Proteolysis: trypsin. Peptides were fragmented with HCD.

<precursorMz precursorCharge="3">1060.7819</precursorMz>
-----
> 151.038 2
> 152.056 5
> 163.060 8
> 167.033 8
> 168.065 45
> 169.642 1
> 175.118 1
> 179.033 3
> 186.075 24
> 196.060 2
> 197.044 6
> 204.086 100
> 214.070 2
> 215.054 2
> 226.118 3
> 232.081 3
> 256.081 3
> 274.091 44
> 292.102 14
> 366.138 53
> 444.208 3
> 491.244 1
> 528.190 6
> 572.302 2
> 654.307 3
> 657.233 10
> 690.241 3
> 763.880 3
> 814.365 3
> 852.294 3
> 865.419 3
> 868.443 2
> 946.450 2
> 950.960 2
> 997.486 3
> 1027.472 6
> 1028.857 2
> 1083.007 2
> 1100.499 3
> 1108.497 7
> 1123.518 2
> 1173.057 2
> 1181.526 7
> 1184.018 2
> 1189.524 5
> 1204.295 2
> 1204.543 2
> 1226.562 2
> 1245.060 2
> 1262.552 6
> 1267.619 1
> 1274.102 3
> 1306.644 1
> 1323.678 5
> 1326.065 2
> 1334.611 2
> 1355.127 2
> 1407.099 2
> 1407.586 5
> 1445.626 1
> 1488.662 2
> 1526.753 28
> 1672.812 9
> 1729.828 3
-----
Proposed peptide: IVN[Glycan:HexNAc3Hex5Fuc1NeuAc1]ETLYENTK
Conf.: 0.90
Modified residues: an N-glycan of composition HexNAc3Hex5Fuc1NeuAc1 on N3
Calculated mass: 3179.3274 Da
Share of listed intensity explained: 75%
Bond coverage: 4 of 10
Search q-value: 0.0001
Observed mass: 3179.324 Da
Order not shown by the fragments: I1-N3, T5-L6, E8-K11
Ion assignments:
168.065 HexNAc-2H2O oxonium
186.075 HexNAc-H2O oxonium
204.086 HexNAc oxonium
274.091 NeuAc-H2O oxonium
292.102 NeuAc oxonium
366.138 HexHexNAc oxonium
444.208 VNET internal
491.244 y4+
528.190 Hex2HexNAc oxonium
654.307 y5+
657.233 HexHexNAcNeuAc oxonium
763.880 Y1++
865.419 Y2++
868.443 y7+
946.450 Y3++
997.486 y8+
1027.472 Y4++
1108.497 Y5++
1323.678 Y0+
1526.753 Y1+
1672.812 Y1+Fuc+
1729.828 Y2+